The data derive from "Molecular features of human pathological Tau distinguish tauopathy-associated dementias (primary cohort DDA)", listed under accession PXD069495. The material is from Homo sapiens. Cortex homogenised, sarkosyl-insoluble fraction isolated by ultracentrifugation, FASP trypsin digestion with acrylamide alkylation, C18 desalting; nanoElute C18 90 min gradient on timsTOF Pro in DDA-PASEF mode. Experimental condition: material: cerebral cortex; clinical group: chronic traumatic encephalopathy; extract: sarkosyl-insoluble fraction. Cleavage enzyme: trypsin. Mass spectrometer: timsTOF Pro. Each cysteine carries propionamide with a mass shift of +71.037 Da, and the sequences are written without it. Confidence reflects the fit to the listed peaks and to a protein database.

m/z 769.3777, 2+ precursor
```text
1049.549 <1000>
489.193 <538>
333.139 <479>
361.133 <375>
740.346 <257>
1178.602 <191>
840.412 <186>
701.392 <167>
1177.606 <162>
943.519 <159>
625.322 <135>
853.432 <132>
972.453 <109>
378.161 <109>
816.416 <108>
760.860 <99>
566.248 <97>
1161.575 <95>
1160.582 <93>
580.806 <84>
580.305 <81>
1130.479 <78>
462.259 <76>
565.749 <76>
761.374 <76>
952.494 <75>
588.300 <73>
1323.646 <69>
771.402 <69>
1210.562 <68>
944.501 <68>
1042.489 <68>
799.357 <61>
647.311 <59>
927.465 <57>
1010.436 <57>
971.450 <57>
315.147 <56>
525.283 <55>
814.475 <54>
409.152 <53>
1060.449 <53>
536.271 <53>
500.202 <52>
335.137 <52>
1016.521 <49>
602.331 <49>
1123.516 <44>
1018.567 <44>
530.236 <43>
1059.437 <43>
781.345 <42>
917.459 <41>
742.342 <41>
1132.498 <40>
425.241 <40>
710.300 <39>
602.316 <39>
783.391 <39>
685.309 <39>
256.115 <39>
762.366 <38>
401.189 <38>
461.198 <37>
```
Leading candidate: CWQPVIDYIDSK
How sure: firm, 99%
Calculated mass: 1536.7283 Da | Precursor mass error: +8.2 ppm | Explained intensity: 62% | Observed mass: 1536.741 Da | Order not fixed by the main ion series: C1-W2, I9-K12
Labelled peaks:
315.147,internal-WQ
333.139,a2
361.133,b2
425.241,internal-PVID
461.198,a3
462.259,y4
489.193,b3
525.283,y9++
580.305,y10-H2O++
580.806,y10-NH3++
588.300,internal-PVIDY
625.322,y5
685.309,b5
701.392,internal-PVIDYI
740.346,y6
760.860,parent-NH3++
853.432,y7
952.494,y8
1049.549,y9
1160.582,y10-NH3
1161.575,y10-NH3 M+1
1177.606,y10
1178.602,y10 M+1